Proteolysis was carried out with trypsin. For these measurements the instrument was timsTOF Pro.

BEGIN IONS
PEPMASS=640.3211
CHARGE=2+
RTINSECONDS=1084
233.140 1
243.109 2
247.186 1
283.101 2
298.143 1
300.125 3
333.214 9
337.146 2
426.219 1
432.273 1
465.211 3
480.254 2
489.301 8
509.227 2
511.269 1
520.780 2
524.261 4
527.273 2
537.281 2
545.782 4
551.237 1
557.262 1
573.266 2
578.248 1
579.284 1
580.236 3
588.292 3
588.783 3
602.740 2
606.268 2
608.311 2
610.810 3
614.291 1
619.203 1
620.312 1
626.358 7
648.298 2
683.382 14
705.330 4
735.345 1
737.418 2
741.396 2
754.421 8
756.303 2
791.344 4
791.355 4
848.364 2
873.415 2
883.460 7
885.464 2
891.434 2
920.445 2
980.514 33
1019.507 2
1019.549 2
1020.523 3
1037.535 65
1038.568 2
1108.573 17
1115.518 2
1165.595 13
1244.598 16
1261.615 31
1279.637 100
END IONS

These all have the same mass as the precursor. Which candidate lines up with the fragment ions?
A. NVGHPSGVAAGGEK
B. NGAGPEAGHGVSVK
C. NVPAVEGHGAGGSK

The answer is B, NGAGPEAGHGVSVK.

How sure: 99%
Labelled peaks:
1279.637  prec
1037.535  y11
980.514  y10
1108.573  y12
683.382  y7
1165.595  y13
333.214  y3
754.421  y8
489.301  y5
883.460  y9
626.358  y6
545.782  y12-H2O++
791.344  b9
580.236  b7-NH3
300.125  b4
465.211  b11-H2O++
848.364  b10
509.227  b12-NH3++
243.109  b3
283.101  b4-NH3
1115.518  b13-H2O